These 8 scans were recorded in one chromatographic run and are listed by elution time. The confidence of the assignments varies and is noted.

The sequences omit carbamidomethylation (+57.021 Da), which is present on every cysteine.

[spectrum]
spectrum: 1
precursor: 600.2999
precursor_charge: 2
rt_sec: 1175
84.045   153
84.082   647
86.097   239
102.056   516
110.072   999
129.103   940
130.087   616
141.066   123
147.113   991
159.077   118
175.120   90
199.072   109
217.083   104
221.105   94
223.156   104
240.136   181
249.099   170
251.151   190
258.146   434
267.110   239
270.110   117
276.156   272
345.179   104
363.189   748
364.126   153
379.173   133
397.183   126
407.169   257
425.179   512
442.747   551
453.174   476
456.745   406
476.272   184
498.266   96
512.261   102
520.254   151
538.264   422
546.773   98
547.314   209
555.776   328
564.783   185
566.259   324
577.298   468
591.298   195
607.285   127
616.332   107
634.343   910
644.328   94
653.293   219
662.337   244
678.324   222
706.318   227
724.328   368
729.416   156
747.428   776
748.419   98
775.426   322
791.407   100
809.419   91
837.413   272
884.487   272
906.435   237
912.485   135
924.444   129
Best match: ASEHLS(fo)ALSEK
Certainty: favoured
Fragment matches: 147.113 y1 | 276.156 y2 | 363.189 y3 | 476.272 y4 | 547.314 y5 | 662.337 y6 | 775.426 y7 | 912.485 y8 | 456.745 y8^2 | 564.783 y10^2 | 159.077 b2 | 425.179 b4 | 538.264 b5 | 653.293 b6 | 724.328 b7 | 837.413 b8 | 924.444 b9 | 129.103 y1-H2O | 130.087 y1-NH3 | 258.146 y2-H2O | 345.179 y3-H2O | 644.328 y6-H2O | 512.261 y9-H2O^2 | 555.776 y10-H2O^2 | 141.066 b2-H2O | 270.110 b3-H2O | 407.169 b4-H2O | 520.254 b5-H2O | 706.318 b7-H2O | 906.435 b9-H2O | 397.183 a4 | 809.419 a8 | 591.298 precursor-H2O^2 | 199.072 internal SE-H2O | 217.083 internal SE | 223.156 internal HL-CO | 249.099 internal EH-H2O | 251.151 internal HL | 267.110 internal EH | 84.045 imm E-H2O | 84.082 imm K-NH3 | 86.097 imm L/I | 102.056 imm E | 110.072 imm H

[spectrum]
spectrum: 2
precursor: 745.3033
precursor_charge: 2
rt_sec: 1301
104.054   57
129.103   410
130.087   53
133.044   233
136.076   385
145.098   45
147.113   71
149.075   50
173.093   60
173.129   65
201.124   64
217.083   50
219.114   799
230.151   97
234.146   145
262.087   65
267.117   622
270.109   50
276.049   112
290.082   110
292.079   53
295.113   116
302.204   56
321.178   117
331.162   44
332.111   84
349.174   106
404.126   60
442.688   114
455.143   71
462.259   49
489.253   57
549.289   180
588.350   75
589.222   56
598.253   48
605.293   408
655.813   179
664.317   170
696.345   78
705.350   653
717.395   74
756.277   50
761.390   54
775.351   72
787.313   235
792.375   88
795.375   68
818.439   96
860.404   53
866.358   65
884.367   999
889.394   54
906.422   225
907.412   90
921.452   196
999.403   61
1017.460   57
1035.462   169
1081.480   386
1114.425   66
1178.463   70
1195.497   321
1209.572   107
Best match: YMCENQDSIS(fo)SK
Certainty: probable
Calculated monoisotopic mass: 1488.5861 Da
Intensity explained: 39%
Fragment matches: 147.113 y1 | 234.146 y2 | 349.174 y3 | 462.259 y4 | 549.289 y5 | 664.317 y6 | 792.375 y7 | 906.422 y8 | 1035.462 y9 | 1195.497 y10 | 598.253 y10^2 | 295.113 b2 | 455.143 b3 | 129.103 y1-H2O | 130.087 y1-NH3 | 331.162 y3-H2O | 775.351 y7-NH3 | 889.394 y8-NH3 | 1017.460 y9-H2O | 1178.463 y10-NH3 | 267.117 a2 | 404.126 internal CEN | 104.054 imm M | 133.044 imm C(cam) | 136.076 imm Y

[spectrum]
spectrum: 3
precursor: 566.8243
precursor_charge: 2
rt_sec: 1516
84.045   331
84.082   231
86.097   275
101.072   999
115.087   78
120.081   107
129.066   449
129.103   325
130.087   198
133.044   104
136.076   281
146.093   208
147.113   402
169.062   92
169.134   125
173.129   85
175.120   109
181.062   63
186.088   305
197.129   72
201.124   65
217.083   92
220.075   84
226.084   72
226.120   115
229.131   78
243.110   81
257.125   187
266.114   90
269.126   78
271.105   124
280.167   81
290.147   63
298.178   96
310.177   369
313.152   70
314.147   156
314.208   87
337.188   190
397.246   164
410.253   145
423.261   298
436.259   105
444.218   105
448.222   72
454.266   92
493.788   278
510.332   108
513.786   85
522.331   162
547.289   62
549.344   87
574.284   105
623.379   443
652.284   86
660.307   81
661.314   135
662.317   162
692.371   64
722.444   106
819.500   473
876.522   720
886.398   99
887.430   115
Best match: AGQGPVTVIYK
Certainty: favoured
Fragment matches: 147.113 y1 | 310.177 y2 | 423.261 y3 | 522.331 y4 | 623.379 y5 | 722.444 y6 | 819.500 y7 | 410.253 y7^2 | 876.522 y8 | 129.066 b2 | 257.125 b3 | 314.147 b4 | 129.103 y1-H2O | 130.087 y1-NH3 | 493.788 y9-H2O^2 | 692.371 b8-H2O | 101.072 a2 | 229.131 a3 | 169.134 internal PV-CO | 173.129 internal VT-CO | 186.088 internal GQ | 197.129 internal PV | 201.124 internal VT | 243.110 internal GQG | 280.167 internal PVT-H2O | 298.178 internal PVT | 314.208 internal TVI | 397.246 internal PVTV | 510.332 internal PVTVI | 84.045 imm Q-NH3 | 84.082 imm K-NH3 | 86.097 imm L/I | 136.076 imm Y

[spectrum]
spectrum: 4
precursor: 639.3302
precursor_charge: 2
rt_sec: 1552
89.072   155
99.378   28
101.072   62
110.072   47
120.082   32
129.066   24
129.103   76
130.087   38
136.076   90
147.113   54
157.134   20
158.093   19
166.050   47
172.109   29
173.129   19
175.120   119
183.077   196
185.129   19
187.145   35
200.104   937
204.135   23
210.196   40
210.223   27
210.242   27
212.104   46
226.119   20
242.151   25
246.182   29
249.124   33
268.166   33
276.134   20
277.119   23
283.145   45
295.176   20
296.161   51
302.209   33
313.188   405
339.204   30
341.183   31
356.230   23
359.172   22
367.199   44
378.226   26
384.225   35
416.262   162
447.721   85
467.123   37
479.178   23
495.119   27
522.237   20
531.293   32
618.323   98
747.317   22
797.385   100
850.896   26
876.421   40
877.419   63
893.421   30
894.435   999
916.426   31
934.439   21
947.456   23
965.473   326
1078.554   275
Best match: AQLAP(ox)YSDQLR
Certainty: uncertain
Fragment matches: 175.120 y1 | 416.262 y3 | 531.293 y4 | 618.323 y5 | 894.435 y7 | 447.721 y7^2 | 965.473 y8 | 1078.554 y9 | 200.104 b2 | 313.188 b3 | 384.225 b4 | 158.093 y1-NH3 | 876.421 y7-H2O | 947.456 y8-H2O | 183.077 b2-NH3 | 295.176 b3-H2O | 296.161 b3-NH3 | 367.199 b4-NH3 | 172.109 a2 | 356.230 a4 | 157.134 internal LA-CO | 185.129 internal LA | 242.151 internal QL | 249.124 internal P(ox)Y-CO | 277.119 internal P(ox)Y | 479.178 internal P(ox)YSD | 101.072 imm Q | 136.076 imm Y

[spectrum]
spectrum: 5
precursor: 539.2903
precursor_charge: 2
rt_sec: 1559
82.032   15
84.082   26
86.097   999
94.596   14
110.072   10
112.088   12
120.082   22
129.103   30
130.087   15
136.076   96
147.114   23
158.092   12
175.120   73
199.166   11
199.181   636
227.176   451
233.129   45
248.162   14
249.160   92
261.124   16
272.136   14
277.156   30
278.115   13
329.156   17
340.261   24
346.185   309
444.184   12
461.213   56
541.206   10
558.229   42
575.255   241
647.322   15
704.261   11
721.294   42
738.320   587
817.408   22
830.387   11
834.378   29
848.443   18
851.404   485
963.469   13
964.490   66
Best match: LLIYNDGNR
Certainty: favoured
Fragment matches: 175.120 y1 | 346.185 y3 | 461.213 y4 | 575.255 y5 | 738.320 y6 | 851.404 y7 | 964.490 y8 | 227.176 b2 | 340.261 b3 | 158.092 y1-NH3 | 272.136 y2-NH3 | 329.156 y3-NH3 | 444.184 y4-NH3 | 558.229 y5-NH3 | 721.294 y6-NH3 | 834.378 y7-NH3 | 199.181 a2 | 249.160 internal IY-CO | 277.156 internal IY | 278.115 internal YN | 86.097 imm L/I | 112.088 imm R-NH3 | 136.076 imm Y

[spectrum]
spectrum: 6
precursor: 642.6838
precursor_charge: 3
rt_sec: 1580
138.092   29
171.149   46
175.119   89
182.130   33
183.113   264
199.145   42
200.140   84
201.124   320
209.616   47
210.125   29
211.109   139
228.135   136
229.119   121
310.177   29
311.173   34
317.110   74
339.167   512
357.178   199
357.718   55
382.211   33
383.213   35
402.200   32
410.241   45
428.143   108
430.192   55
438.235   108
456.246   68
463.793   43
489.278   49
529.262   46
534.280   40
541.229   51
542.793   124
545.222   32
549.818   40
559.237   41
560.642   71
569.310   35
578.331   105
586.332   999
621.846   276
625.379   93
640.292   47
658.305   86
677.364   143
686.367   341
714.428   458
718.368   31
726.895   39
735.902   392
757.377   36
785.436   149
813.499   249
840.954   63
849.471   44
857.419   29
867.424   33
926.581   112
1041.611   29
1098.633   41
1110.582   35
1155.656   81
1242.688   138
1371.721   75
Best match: EVQVVESGGDLVKPGGSLR
Certainty: favoured
Fragment matches: 175.119 y1 | 489.278 y5 | 586.332 y6 | 714.428 y7 | 357.718 y7^2 | 813.499 y8 | 926.581 y9 | 463.793 y9^2 | 1041.611 y10 | 1098.633 y11 | 549.818 y11^2 | 1155.656 y12 | 578.331 y12^2 | 1242.688 y13 | 621.846 y13^2 | 1371.721 y14 | 686.367 y14^2 | 735.902 y15^2 | 785.436 y16^2 | 849.471 y17^2 | 229.119 b2 | 357.178 b3 | 456.246 b4 | 569.310 y6-NH3 | 677.364 y14-H2O^2 | 726.895 y15-H2O^2 | 840.954 y17-NH3^2 | 211.109 b2-H2O | 339.167 b3-H2O | 438.235 b4-H2O | 867.424 b9-H2O | 201.124 a2 | 171.149 internal VV-CO | 199.145 internal VV | 200.140 internal VQ-CO | 228.135 internal VQ | 317.110 internal SGGD

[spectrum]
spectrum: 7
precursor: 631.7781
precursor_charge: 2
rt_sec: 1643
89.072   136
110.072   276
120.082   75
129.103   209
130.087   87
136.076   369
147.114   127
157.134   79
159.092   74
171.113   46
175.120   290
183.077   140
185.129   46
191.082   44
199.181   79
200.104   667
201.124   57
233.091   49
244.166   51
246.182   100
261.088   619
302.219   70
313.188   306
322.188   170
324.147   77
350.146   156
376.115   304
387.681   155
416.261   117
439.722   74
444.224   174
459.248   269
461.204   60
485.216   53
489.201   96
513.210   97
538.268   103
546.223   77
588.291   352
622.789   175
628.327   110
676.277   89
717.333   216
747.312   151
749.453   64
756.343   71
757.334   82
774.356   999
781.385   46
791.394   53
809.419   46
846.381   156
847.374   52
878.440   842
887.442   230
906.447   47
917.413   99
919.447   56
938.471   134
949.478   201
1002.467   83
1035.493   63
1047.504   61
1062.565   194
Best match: YN(-nh3)DLGEEHFR
Certainty: favoured
Fragment matches: 175.120 y1 | 322.188 y2 | 459.248 y3 | 588.291 y4 | 717.333 y5 | 774.356 y6 | 387.681 y6^2 | 887.442 y7 | 444.224 y7^2 | 1002.467 y8 | 261.088 b2 | 376.115 b3 | 489.201 b4 | 546.223 b5 | 756.343 y6-H2O | 757.334 y6-NH3 | 233.091 a2 | 461.204 a4 | 171.113 internal LG | 110.072 imm H | 120.082 imm F | 136.076 imm Y

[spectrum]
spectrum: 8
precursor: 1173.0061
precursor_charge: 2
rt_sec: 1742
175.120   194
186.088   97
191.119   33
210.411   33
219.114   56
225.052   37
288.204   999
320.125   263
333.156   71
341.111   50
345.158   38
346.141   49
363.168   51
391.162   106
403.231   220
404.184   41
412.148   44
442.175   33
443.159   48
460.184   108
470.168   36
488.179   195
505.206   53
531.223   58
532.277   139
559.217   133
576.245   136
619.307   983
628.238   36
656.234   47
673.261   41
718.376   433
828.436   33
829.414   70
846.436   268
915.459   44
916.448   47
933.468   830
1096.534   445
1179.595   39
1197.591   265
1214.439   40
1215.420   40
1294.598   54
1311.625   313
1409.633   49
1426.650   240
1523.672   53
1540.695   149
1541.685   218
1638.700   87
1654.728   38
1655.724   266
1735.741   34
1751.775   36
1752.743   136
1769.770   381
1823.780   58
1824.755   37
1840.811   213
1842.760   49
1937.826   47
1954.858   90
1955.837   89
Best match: GDFANANN(deam)NDNTYSQVSEDLR
Certainty: uncertain
Runners-up: GDFANANNN(deam)DNTYSQVSEDLR - uncertain
Fragment matches (top candidate): 175.120 y1 | 288.204 y2 | 403.231 y3 | 532.277 y4 | 619.307 y5 | 718.376 y6 | 846.436 y7 | 933.468 y8 | 1096.534 y9 | 1197.591 y10 | 1311.625 y11 | 1426.650 y12 | 1540.695 y13 | 1655.724 y14 | 1769.770 y15 | 1840.811 y16 | 1954.858 y17 | 320.125 b3 | 391.162 b4 | 505.206 b5 | 576.245 b6 | 829.414 y7-NH3 | 915.459 y8-H2O | 916.448 y8-NH3 | 1294.598 y11-NH3 | 1409.633 y12-NH3 | 1523.672 y13-NH3 | 1638.700 y14-NH3 | 1752.743 y15-NH3 | 1823.780 y16-NH3 | 1937.826 y17-NH3 | 488.179 b5-NH3 | 559.217 b6-NH3 | 673.261 b7-NH3 | 363.168 a4 | 186.088 internal AN | 191.119 internal FA-CO | 219.114 internal FA | 333.156 internal FAN

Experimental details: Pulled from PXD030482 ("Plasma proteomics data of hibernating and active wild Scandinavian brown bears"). The sample is from Ursus arctos arctos. Plasma proteomics of wild subadult Scandinavian brown bears sampled during hibernation (winter) and in the active state (summer). Paired winter and summer samples from the same bears allow identification of proteins linked to hibernation physiology. Sample conditions: material: blood plasma (EDTA); extract: 50K MWCO filter permeate. Cleavage enzyme: trypsin. Instrument used: Q Exactive HF. Fragmentation used: HCD.